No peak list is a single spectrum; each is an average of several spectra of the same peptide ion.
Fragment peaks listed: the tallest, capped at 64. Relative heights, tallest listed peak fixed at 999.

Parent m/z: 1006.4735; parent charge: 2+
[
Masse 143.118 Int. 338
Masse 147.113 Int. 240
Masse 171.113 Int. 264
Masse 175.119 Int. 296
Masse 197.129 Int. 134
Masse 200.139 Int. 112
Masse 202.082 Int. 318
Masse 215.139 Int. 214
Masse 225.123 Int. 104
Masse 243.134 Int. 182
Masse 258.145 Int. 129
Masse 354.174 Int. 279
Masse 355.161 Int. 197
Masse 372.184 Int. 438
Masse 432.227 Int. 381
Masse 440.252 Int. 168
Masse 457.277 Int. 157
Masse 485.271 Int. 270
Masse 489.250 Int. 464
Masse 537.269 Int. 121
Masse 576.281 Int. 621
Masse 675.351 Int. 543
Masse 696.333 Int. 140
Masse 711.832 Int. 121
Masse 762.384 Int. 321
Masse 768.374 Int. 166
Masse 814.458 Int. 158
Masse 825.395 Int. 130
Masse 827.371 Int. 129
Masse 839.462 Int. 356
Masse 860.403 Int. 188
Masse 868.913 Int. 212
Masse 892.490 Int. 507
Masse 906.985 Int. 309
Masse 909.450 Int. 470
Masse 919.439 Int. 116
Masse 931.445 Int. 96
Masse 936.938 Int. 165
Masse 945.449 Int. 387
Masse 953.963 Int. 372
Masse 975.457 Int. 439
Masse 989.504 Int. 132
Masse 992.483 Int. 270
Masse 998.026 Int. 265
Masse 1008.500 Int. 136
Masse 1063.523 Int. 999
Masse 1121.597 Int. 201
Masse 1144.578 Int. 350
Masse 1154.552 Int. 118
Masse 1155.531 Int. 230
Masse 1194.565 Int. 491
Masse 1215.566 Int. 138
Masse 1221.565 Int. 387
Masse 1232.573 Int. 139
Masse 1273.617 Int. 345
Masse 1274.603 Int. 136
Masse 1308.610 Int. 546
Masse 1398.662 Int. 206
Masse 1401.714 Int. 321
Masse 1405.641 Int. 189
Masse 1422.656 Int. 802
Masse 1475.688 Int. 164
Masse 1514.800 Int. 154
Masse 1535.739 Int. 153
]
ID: GISNLNNMAM[Carbamidomethyl]FSVSGPGMK
Chance of being right: 80%
Close rivals: GISNLNNM[Carbamidomethyl]AMFSVSGPGMK, 20%
The site of the modification is ambiguous.
Species: Escherichia coli
Assigned peaks for the first candidate:
[
Masse 143.118 Int. 338 = a2
Masse 147.113 Int. 240 = y1
Masse 171.113 Int. 264 = b2
Masse 175.119 Int. 296 = n/a
Masse 197.129 Int. 134 = n/a
Masse 200.139 Int. 112 = n/a
Masse 202.082 Int. 318 = n/a
Masse 215.139 Int. 214 = n/a
Masse 225.123 Int. 104 = n/a
Masse 243.134 Int. 182 = n/a
Masse 258.145 Int. 129 = b3
Masse 354.174 Int. 279 = b4-H2O
Masse 355.161 Int. 197 = b4-NH3
Masse 372.184 Int. 438 = b4
Masse 432.227 Int. 381 = y4
Masse 440.252 Int. 168 = n/a
Masse 457.277 Int. 157 = a5
Masse 485.271 Int. 270 = b5
Masse 489.250 Int. 464 = y5
Masse 537.269 Int. 121 = n/a
Masse 576.281 Int. 621 = y6
Masse 675.351 Int. 543 = y7
Masse 696.333 Int. 140 = b7-NH3
Masse 711.832 Int. 121 = n/a
Masse 762.384 Int. 321 = y8
Masse 768.374 Int. 166 = n/a
Masse 814.458 Int. 158 = n/a
Masse 825.395 Int. 130 = n/a
Masse 827.371 Int. 129 = b8-NH3
Masse 839.462 Int. 356 = n/a
Masse 860.403 Int. 188 = n/a
Masse 868.913 Int. 212 = n/a
Masse 892.490 Int. 507 = n/a
Masse 906.985 Int. 309 = n/a
Masse 909.450 Int. 470 = y9
Masse 919.439 Int. 116 = n/a
Masse 931.445 Int. 96 = n/a
Masse 936.938 Int. 165 = n/a
Masse 945.449 Int. 387 = n/a
Masse 953.963 Int. 372 = n/a
Masse 975.457 Int. 439 = n/a
Masse 989.504 Int. 132 = n/a
Masse 992.483 Int. 270 = n/a
Masse 998.026 Int. 265 = n/a
Masse 1008.500 Int. 136 = n/a
Masse 1063.523 Int. 999 = n/a
Masse 1121.597 Int. 201 = n/a
Masse 1144.578 Int. 350 = n/a
Masse 1154.552 Int. 118 = n/a
Masse 1155.531 Int. 230 = n/a
Masse 1194.565 Int. 491 = n/a
Masse 1215.566 Int. 138 = n/a
Masse 1221.565 Int. 387 = n/a
Masse 1232.573 Int. 139 = n/a
Masse 1273.617 Int. 345 = n/a
Masse 1274.603 Int. 136 = n/a
Masse 1308.610 Int. 546 = n/a
Masse 1398.662 Int. 206 = n/a
Masse 1401.714 Int. 321 = n/a
Masse 1405.641 Int. 189 = n/a
Masse 1422.656 Int. 802 = n/a
Masse 1475.688 Int. 164 = n/a
Masse 1514.800 Int. 154 = n/a
Masse 1535.739 Int. 153 = n/a
]

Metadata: Sample source (organism): Escherichia coli. Fragmentation mode: HCD.